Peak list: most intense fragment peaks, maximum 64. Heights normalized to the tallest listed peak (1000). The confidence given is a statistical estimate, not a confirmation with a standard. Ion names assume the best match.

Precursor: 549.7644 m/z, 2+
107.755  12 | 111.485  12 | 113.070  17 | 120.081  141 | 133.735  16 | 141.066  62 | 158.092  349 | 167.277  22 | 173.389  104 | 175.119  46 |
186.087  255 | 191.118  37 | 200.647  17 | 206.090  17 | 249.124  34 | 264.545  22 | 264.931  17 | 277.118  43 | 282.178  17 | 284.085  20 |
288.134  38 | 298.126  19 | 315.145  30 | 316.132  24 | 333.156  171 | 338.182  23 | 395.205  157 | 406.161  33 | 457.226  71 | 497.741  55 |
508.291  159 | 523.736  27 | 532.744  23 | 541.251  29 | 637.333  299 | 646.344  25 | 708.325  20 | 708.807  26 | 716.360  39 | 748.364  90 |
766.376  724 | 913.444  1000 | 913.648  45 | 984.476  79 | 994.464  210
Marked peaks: 175.119 y1 +R; 338.182 y2 +Y; 395.205 y3 +G; 508.291 y4 +L; 637.333 y5 +E; 766.376 y6 +E; 913.444 y7 +F; 457.226 y7++; 984.476 y8 +A; 186.087 b2 +NA; 333.156 b3 +F; 748.364 y6-H2O; 315.145 b3-H2O; 316.132 b3-NH3; 158.092 a2; 541.251 parent-NH3++; 249.124 int FE-CO; 277.118 int FE; 406.161 int FEE; 120.081 imm(F)
Top candidate: NAFEELGYR (very high)
Elemental formula: C49H71N13O16; Monoisotopic mass: 1097.5142 Da; Bond coverage: 8 of 8; Source protein: Putative ribosomal N-acetyltransferase YdaF (ydaF2, A0A0D8FSE5)

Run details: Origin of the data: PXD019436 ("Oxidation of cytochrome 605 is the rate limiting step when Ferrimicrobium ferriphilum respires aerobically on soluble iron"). The sample originates from Ferrimicrobium acidiphilum DSM 19497. Experimental condition: run type: fraction series; strain: DSM 19497; material: cells; fraction: basic reverse phase fraction 07. The proteins underwent trypsin digestion. Peptides were fragmented with HCD and the spectra were recorded on Orbitrap Fusion.